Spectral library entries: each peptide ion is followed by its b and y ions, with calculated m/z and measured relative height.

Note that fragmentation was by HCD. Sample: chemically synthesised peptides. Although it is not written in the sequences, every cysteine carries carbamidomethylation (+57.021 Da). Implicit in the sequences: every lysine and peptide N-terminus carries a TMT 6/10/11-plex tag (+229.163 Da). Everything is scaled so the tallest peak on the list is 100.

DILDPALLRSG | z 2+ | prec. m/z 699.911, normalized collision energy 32
345.197 8 [b1]
458.281 5 [b2]
571.365 5 [b3]
686.392 83 [b4]
713.430 100 [y7]
828.457 3 [y8]
854.482 8 [b6]
941.541 5 [y9]
967.566 6 [b7]
1054.625 6 [y10]
1080.650 2 [b8]

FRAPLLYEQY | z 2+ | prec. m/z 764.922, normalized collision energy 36
182.081 21 [y1]
310.140 10 [y2]
377.239 5 [b1]
407.760 25 [b5(2+)]
439.182 2 [y3]
464.303 56 [b6(2+)]
533.340 17 [b2]
545.834 50 [b7(2+)]
604.377 8 [b3]
610.355 100 [b8(2+)]
674.385 38 [b9(2+)]
701.430 3 [b4]
814.514 31 [b5]
927.598 51 [b6]
1090.661 22 [b7]
1152.605 3 [y9]
1219.704 36 [b8]
1347.762 3 [b9]

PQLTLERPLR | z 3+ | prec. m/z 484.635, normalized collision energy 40
175.119 100 [y1]
193.132 4 [y3(2+)]
271.182 23 [y4(2+)]
288.203 5 [y2]
327.223 2 [b1]
335.703 4 [y5(2+)]
385.256 51 [y3]
392.245 3 [y6(2+)]
442.769 5 [y7(2+)]
455.282 87 [b2]
534.324 8 [b7(2+)]
541.357 10 [y4]
563.341 8 [y9(2+)]
568.366 37 [b3]
582.851 3 [b8(2+)]
639.393 12 [b9(2+)]
669.413 27 [b4]
782.497 7 [b5]
884.531 9 [y7]
911.540 8 [b6]
997.615 5 [y8]
1067.641 2 [b7]
1125.674 3 [y9]

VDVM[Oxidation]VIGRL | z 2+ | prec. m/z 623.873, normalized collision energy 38
132.102 7 [y1]
288.203 2 [y2]
329.239 45 [b1]
345.224 14 [y3]
444.266 100 [b2]
458.309 5 [y4]
543.334 57 [b3]
557.377 10 [y5]
558.326 17 [b8(2+)]
690.369 21 [b4]
704.412 5 [y6]
789.438 21 [b5]
803.481 14 [y7]
902.522 5 [b6]
918.508 5 [y8]

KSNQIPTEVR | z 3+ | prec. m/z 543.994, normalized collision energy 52
175.119 100 [y1]
274.187 74 [y2]
294.218 8 [b1(2+)]
337.734 11 [b2(2+)]
394.755 44 [b3(2+)]
458.784 46 [b4(2+)]
504.278 10 [y4]
515.326 7 [b5(2+)]
522.278 6 [y9(2+)]
587.428 6 [b1]
601.330 32 [y5]
674.460 2 [b2]
714.414 7 [y6]
788.503 12 [b3]
842.473 2 [y7]
916.562 6 [b4]
1043.548 3 [y9]

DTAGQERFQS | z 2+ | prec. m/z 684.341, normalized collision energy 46
106.050 7 [y1]
234.108 13 [y2]
345.197 100 [b1]
446.245 64 [b2]
494.256 12 [b7(2+)]
517.282 94 [b3]
537.278 31 [y4]
574.303 84 [b4]
666.321 10 [y5]
702.362 95 [b5]
831.405 42 [b6]
851.401 12 [y7]
922.438 17 [y8]
1023.485 77 [y9]